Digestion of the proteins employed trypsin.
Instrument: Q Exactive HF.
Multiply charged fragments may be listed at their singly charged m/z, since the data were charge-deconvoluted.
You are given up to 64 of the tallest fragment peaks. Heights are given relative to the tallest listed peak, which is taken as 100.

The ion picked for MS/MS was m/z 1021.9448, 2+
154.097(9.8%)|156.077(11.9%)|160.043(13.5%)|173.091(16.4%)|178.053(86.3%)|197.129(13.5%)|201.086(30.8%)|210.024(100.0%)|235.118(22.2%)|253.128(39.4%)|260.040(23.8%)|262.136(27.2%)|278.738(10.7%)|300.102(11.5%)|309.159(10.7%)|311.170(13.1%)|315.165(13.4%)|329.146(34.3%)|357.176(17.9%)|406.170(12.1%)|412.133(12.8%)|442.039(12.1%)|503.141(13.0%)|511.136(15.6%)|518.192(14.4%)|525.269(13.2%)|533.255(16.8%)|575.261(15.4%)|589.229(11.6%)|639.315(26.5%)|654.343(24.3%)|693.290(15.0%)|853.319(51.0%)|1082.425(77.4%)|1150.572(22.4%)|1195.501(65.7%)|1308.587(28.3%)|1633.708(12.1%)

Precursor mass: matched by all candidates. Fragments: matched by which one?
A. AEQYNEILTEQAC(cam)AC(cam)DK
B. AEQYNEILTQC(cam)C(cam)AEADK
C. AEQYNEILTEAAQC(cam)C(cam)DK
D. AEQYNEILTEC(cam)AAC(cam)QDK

Choice B, AEQYNEILTQC(cam)C(cam)AEADK. Matched b and y ions stand at 6 for A, 9 for B, 6 for C and 6 for D.

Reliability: confident, 99%
Fragment assignments: 173.091 a2, 201.086 b2, 262.136 y2, 315.165 y3-H2O, 329.146 b3, 357.176 NEI internal, 406.170 QYN internal, 533.255 y5, 589.229 b5-NH3, 693.290 y6, 853.319 y7, 1082.425 y9, 1195.501 y10, 1308.587 y11